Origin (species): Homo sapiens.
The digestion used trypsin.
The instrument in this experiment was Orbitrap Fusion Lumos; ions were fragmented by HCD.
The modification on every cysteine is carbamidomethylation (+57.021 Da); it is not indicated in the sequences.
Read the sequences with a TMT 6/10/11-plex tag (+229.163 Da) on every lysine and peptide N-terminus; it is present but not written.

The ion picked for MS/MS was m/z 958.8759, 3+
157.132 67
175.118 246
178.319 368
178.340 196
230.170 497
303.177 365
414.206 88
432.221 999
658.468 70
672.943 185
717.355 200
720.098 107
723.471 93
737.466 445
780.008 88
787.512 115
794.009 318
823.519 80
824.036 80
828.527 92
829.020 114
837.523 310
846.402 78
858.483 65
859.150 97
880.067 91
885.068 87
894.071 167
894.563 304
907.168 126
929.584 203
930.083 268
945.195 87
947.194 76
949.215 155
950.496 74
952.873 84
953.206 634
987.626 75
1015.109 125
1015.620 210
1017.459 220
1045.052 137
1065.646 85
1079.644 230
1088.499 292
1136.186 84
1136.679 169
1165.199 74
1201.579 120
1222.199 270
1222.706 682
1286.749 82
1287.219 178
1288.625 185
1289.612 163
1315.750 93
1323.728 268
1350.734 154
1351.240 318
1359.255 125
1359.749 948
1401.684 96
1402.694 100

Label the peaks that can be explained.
[(175.12, "y1"), (303.18, "y3"), (432.22, "y4"), (717.36, "y7"), (846.40, "y8"), (1017.46, "y10"), (1088.50, "y11"), (1201.58, "y12"), (1288.63, "y13"), (1401.68, "y14"), (658.47, "b2"), (787.51, "b3"), (987.63, "b5"), (672.94, "b6++"), (737.47, "b7++"), (794.01, "b8++"), (837.52, "b9++"), (894.07, "b10++"), (929.58, "b11++"), (1015.11, "b13++"), (1079.64, "b14++"), (1136.19, "b15++"), (1222.20, "b17++"), (1286.75, "b18++"), (1350.73, "b20++"), (414.21, "y4-H2O"), (828.53, "b9-H2O++"), (829.02, "b9-NH3++"), (885.07, "b10-H2O++"), (952.87, "precursor-H2O+++"), (953.21, "precursor-NH3+++"), (230.17, "tag ion"), (930.08, "b11++ 13C"), (1136.68, "b15++ 13C"), (1222.71, "b17++ 13C"), (1351.24, "b20++ 13C"), (1402.69, "y14 13C")]

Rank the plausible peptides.
1) AKESLKELSLAGNELGDEGAR: 99%

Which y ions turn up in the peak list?
y1, y3, y4, y7, y8, y10, y11, y12, y13 and y14.